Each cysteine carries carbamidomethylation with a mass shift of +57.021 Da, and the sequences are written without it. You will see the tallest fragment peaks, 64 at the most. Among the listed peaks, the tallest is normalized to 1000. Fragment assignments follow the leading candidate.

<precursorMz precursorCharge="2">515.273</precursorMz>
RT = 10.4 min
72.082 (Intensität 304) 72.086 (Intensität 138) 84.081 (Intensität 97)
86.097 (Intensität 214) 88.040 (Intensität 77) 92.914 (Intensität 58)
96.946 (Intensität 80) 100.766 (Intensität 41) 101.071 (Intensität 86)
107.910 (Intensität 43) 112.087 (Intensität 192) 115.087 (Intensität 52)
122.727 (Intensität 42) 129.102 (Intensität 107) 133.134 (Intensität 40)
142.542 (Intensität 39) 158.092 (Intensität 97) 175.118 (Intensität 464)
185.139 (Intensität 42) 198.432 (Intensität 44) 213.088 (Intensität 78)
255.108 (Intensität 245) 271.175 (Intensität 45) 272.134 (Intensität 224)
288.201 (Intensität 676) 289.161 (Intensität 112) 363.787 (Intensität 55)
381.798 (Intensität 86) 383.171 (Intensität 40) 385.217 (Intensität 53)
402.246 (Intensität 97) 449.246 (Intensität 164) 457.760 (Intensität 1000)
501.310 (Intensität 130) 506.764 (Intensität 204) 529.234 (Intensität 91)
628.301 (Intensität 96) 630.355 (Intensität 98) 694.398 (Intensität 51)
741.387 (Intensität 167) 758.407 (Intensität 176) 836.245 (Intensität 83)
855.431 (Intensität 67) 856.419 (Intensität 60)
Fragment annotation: 175.12 is y1 | 289.16 is y2 | 402.25 is y3 | 501.31 is y4 | 630.36 is y5 | 758.41 is y6 | 457.76 is y7²⁺ | 272.13 is b2 | 529.23 is b4 | 628.30 is b5 | 741.39 is b6 | 855.43 is b7 | 158.09 is y1-NH3 | 385.22 is y3-NH3 | 449.25 is y7-NH3²⁺ | 255.11 is b2-NH3 | 88.04 is a1 | 506.76 is parent-NH3²⁺ | 72.08 is imm(V) | 86.10 is imm(L/I) | 101.07 is imm(Q) | 112.09 is imm(R-NH3)
Interpretation: DRQEVLNR (firm, 99%)
Modifications: none; Theoretical neutral mass: 1028.5363 Da; Bonds covered: 7 of 7; Species: Nitrospira moscoviensis; Observed mass: 1028.531 Da; Stretches of unproven order: none

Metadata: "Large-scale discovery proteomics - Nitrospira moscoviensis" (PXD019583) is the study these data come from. The origin of the sample is Nitrospira moscoviensis. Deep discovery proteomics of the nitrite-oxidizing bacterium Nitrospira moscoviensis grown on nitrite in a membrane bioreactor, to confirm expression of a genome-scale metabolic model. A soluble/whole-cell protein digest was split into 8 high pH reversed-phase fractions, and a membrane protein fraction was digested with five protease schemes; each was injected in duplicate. Sample conditions: run type: fraction series; strain: M-1; genome: NZ_CP011801.1; material: cells; medium: NOB mineral salts medium with nitrite; setting: membrane bioreactor, steady state; extract: soluble protein fraction, high pH reversed-phase fractionated; fraction: high pH fraction 8. The digesting enzyme was trypsin. Analysis was carried out on Q Exactive.